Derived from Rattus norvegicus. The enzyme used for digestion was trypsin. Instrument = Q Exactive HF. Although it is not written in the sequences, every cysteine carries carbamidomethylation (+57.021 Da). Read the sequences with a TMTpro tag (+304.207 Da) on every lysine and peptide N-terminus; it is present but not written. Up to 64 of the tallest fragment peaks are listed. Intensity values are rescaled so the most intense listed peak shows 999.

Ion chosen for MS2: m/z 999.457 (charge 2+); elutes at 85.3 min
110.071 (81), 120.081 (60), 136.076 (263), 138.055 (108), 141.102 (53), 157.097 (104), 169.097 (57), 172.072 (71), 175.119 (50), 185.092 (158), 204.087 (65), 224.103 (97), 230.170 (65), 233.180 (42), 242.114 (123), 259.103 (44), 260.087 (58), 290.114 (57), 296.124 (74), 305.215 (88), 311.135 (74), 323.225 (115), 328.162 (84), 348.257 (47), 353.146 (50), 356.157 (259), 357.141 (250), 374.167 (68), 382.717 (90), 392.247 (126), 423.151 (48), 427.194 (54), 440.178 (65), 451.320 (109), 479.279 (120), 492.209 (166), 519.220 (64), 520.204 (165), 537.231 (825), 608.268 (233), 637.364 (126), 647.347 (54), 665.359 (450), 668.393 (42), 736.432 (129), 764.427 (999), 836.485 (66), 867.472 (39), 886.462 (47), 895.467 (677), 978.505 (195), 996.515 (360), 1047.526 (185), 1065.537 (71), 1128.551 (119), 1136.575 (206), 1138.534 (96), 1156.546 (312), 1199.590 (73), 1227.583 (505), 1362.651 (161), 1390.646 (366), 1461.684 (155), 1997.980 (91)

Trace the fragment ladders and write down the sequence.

Given a precursor m/z of 999.457 and a charge of 2+, the neutral mass equals 1996.899 Da.

y-ion ladder, read starting at the C-terminus, from H2O plus a proton (19.018):
y2 296.124: +277.106 = possibly N + Y (order not shown)
y3 353.146: +57.022 = G
y4 440.178: +87.032 = S
y5 537.231: +97.053 = P
y6 608.268: +71.037 = A
From the last y ion to the intact peptide (MH+): 1389.64 = a gap of unknown composition

From the N-terminus, the b series, with one proton (1.007) as its origin:
b1 392.247: +391.240 = S with the terminal +304.21
b2 479.279: +87.032 = S
b3 665.359: +186.080 = W
b4 764.427: +99.068 = V
b5 895.467: +131.040 = M
b6 996.515: +101.048 = T
b7 1156.546: +160.031 = C(+57.02)
b8 1227.583: +71.037 = A
b9 1390.646: +163.063 = Y
b10 1461.684: +71.038 = A

From these steps alone: SSWVMTCAYAPSG<277.106>.

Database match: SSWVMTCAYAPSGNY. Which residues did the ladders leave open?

Gap 277.106 -> NY (277.106)
Calculated mass 1996.898 Da; observed 1996.899 Da.

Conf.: 0.99
Fragment annotation:
mz,ion
296.124,y(2)
353.146,y(3)
440.178,y(4)
537.231,y(5)
608.268,y(6)
392.247,b(1)
479.279,b(2)
665.359,b(3)
764.427,b(4)
895.467,b(5)
996.515,b(6)
1156.546,b(7)
1227.583,b(8)
1390.646,b(9)
1461.684,b(10)
423.151,y(4)-NH3
519.220,y(5)-H2O
520.204,y(5)-NH3
647.347,b(3)-H2O
978.505,b(6)-H2O
1138.534,b(7)-H2O
637.364,a(3)
736.432,a(4)
867.472,a(5)
1128.551,a(7)
1199.590,a(8)
1362.651,a(9)
141.102,int AP-CO
157.097,int PS-CO
169.097,int AP
172.072,int GN
185.092,int PS
224.103,int PSG-H2O
242.114,int PSG
259.103,int SGN
356.157,int PSGN
136.076,imm. Y
305.215,cleaved tag